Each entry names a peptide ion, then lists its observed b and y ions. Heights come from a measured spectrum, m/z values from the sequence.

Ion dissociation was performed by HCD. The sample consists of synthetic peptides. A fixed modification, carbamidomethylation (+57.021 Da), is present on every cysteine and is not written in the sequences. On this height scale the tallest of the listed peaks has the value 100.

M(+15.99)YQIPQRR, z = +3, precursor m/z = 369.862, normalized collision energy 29
175.119; 40 (y1)
230.143; 1 (y3²⁺)
278.669; 100 (y4²⁺)
335.211; 47 (y5²⁺)
399.241; 57 (y6²⁺)
459.279; 2 (y3)
480.772; 48 (y7²⁺)
556.331; 26 (y4)

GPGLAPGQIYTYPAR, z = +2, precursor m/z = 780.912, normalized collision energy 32
155.081; 7 (b2)
175.119; 3 (y1)
212.103; 15 (b3)
246.156; 1 (y2)
325.187; 5 (b4)
343.209; 8 (y3)
396.224; 18 (b5)
493.277; 1 (b6)
506.267; 4 (y8²⁺)
506.272; 4 (y4)
583.304; 10 (y10²⁺)
607.320; 5 (y5)
618.822; 5 (y11²⁺)
752.401; 1 (y14²⁺)
770.383; 13 (y6)
883.467; 8 (y7)
1011.526; 3 (y8)
1068.547; 8 (y9)
1165.600; 100 (y10)
1218.615; 1 (b12)
1236.637; 22 (y11)
1349.721; 1 (y12)
1406.743; 4 (y13)

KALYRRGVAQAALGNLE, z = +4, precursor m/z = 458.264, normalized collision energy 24
148.060; 74 (y1)
200.139; 1 (b2)
261.145; 16 (y2)
381.896; 2 (b10³⁺)
405.575; 6 (b11³⁺)
429.254; 32 (b12³⁺)
452.257; 4 (y13³⁺)
466.949; 16 (b13³⁺)
485.956; 24 (b14³⁺)
523.971; 57 (b15³⁺)
561.665; 11 (b16³⁺)
572.341; 2 (b10²⁺)
607.859; 11 (b11²⁺)
643.378; 48 (b12²⁺)
699.920; 18 (b13²⁺)
728.431; 55 (b14²⁺)
785.452; 100 (b15²⁺)

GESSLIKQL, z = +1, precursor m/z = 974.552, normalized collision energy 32
187.071; 14 (b2)
260.160; 36 (y2)
274.103; 19 (b3)
361.135; 14 (b4)
388.255; 100 (y3)
474.219; 67 (b5)
501.340; 20 (y4)
587.304; 24 (b6)
614.424; 3 (y5)
715.398; 7 (b7)
788.488; 6 (y7)
843.457; 54 (b8)

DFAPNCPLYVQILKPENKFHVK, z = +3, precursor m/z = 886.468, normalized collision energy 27
263.103; 100 (b2)
334.140; 29 (b3)
383.240; 8 (y3)
740.935; 6 (y12²⁺)
790.470; 9 (y13²⁺)
872.001; 8 (y14²⁺)
928.543; 6 (y15²⁺)
977.070; 58 (y16²⁺)
998.542; 40 (y8)
1057.085; 12 (y17²⁺)
1114.106; 9 (y18²⁺)
1126.637; 10 (y9)

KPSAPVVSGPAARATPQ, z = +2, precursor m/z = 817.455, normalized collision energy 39
147.076; 8 (y1)
226.155; 48 (b2)
244.129; 36 (y2)
313.187; 8 (b3)
345.177; 4 (y3)
384.224; 23 (b4)
481.277; 2 (b5)
572.315; 3 (y5)
580.345; 7 (b6)
625.846; 2 (y13²⁺)
643.352; 3 (y6)
695.894; 1 (b15²⁺)
714.389; 1 (y7)
753.407; 1 (y16²⁺)
766.446; 1 (b8)
811.442; 21 (y8)
823.467; 2 (b9)
868.464; 31 (y9)
955.496; 64 (y10)
991.557; 1 (b11)
1054.564; 43 (y11)
1062.594; 1 (b12)
1153.632; 16 (y12)
1250.685; 100 (y13)
1321.722; 14 (y14)
1408.754; 26 (y15)
1505.807; 21 (y16)

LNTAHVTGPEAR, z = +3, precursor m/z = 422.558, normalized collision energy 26
175.119; 13 (y1)
228.134; 14 (b2)
236.629; 10 (y4²⁺)
246.156; 15 (y2)
265.140; 2 (y5²⁺)
269.143; 2 (b5²⁺)
315.664; 3 (y6²⁺)
365.198; 2 (y7²⁺)
375.199; 4 (y3)
400.219; 2 (b4)
433.728; 38 (y8²⁺)
469.246; 14 (y9²⁺)
472.251; 10 (y4)
510.759; 7 (b10²⁺)
519.770; 57 (y10²⁺)
529.273; 28 (y5)
537.278; 6 (b5)
576.791; 100 (y11²⁺)
630.321; 46 (y6)
729.389; 23 (y7)
794.416; 2 (b8)
866.448; 7 (y8)

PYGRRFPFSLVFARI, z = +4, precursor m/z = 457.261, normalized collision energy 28
132.102; 2 (y1)
253.658; 9 (y4²⁺)
288.203; 2 (y2)
303.192; 2 (y5²⁺)
341.184; 2 (b8³⁺)
359.240; 27 (y3)
370.194; 8 (b9³⁺)
407.889; 1 (b10³⁺)
506.309; 95 (y4)
511.272; 5 (b8²⁺)
554.788; 62 (b9²⁺)
565.647; 1 (b14³⁺)
576.995; 3 (y14³⁺)
605.377; 19 (y5)
611.330; 100 (b10²⁺)
660.864; 24 (b11²⁺)
734.398; 1 (b12²⁺)

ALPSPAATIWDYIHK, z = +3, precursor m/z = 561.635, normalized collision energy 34
147.113; 15 (y1)
185.128; 33 (b2)
280.663; 2 (y4²⁺)
284.172; 53 (y2)
338.177; 2 (y5²⁺)
397.256; 13 (y3)
431.216; 13 (y6²⁺)
487.758; 5 (y7²⁺)
560.319; 29 (y4)
573.801; 6 (y9²⁺)
609.319; 5 (y10²⁺)
657.846; 65 (y11²⁺)
675.346; 48 (y5)
701.362; 14 (y12²⁺)
749.888; 7 (y13²⁺)
861.425; 100 (y6)
974.509; 28 (y7)
1075.557; 36 (y8)
1146.594; 29 (y9)
1217.631; 18 (y10)
1314.684; 14 (y11)
1401.716; 5 (y12)

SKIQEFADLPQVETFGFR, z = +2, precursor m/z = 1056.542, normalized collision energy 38
175.119; 26 (y1)
216.134; 53 (b2)
329.218; 27 (b3)
379.209; 7 (y3)
457.277; 9 (b4)
526.277; 10 (y4)
627.325; 26 (y5)
756.367; 10 (y6)
855.436; 10 (y7)
983.495; 7 (y8)
1080.547; 100 (y9)
1193.631; 70 (y10)
1308.658; 24 (y11)
1379.695; 24 (y12)
1526.764; 21 (y13)
1655.806; 12 (y14)
1783.865; 6 (y15)

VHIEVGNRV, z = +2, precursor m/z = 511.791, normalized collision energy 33
118.086; 1 (y1)
237.135; 88 (b2)
274.187; 1 (y2)
350.219; 19 (b3)
388.230; 2 (y3)
445.252; 15 (y4)
453.251; 3 (b8²⁺)
462.257; 59 (y8²⁺)
479.261; 6 (b4)
544.320; 23 (y5)
673.363; 61 (y6)
786.447; 100 (y7)
923.506; 2 (y8)